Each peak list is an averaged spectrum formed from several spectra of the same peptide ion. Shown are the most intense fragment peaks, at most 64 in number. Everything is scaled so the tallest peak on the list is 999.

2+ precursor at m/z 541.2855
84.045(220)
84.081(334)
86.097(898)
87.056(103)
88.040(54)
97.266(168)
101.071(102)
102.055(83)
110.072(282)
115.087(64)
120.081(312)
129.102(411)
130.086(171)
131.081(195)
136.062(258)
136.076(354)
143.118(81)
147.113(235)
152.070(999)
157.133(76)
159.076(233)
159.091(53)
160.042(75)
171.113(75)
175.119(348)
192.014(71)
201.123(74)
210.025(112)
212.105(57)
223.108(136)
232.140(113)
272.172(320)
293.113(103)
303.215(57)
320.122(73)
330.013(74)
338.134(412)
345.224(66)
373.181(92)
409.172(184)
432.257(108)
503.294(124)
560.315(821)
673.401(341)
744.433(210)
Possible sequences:
1. SAY(+15.99)ALGASLGR, almost certain
Mods: oxidation on Y3
Elemental formula: C46H76N14O16
Calculated mass: 1080.5564 Da
Explained intensity: 48%
Backbone bonds with an ion: 9 of 10
Identified fragments: {"86.10": "imm(L/I)", "560.32": "y6", "338.13": "b3", "136.08": "imm(Y)", "175.12": "y1", "673.40": "y7", "159.08": "b2", "744.43": "y8", "131.08": "a2", "409.17": "b4", "503.29": "y5", "232.14": "y2", "432.26": "y4", "143.12": "internal LG-CO", "171.11": "internal LG", "201.12": "internal SL", "320.12": "b3-H2O", "345.22": "y3"}

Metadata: Species of origin: Escherichia coli. Precursor fragmentation: HCD.